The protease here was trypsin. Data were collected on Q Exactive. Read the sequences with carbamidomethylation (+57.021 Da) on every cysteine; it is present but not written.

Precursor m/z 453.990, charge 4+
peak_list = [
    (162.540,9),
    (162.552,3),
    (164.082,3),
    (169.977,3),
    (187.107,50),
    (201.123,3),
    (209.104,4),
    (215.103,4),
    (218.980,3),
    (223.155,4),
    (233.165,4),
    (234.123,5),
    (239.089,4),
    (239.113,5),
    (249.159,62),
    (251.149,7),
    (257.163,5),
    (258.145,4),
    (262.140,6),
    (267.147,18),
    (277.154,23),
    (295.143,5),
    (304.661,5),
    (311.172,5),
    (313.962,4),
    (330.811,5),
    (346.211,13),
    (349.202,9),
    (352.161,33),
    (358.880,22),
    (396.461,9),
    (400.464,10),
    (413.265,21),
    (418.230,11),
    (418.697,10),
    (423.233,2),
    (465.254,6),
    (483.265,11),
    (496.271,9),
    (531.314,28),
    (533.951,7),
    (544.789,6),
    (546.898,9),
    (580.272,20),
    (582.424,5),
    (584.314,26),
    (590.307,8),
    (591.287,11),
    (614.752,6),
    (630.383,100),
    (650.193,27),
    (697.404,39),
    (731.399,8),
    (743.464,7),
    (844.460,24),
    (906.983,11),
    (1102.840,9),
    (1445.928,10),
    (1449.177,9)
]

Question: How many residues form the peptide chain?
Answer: 15 residues in total.

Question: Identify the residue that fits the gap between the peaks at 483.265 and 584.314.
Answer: It works out to 101.049, which fits threonine (T) (residue mass 101.048).

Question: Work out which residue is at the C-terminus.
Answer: Lysine (K)

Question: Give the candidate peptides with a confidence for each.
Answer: DVHLDKNFFLTHAQK, firm

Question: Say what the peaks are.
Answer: 187.107 [a2], 215.103 [b2], 257.163 [y2-H2O], 258.145 [y2-NH3], 346.211 [y3], 349.202 [y6 2+], 352.161 [b3], 400.464 [y13 4+], 423.233 [int LTHA], 465.254 [b4], 483.265 [y4], 496.271 [y8 2+], 544.789 [y9-NH3 2+], 580.272 [b5], 584.314 [y5], 697.404 [y6], 731.399 [y12 2+], 844.460 [y7]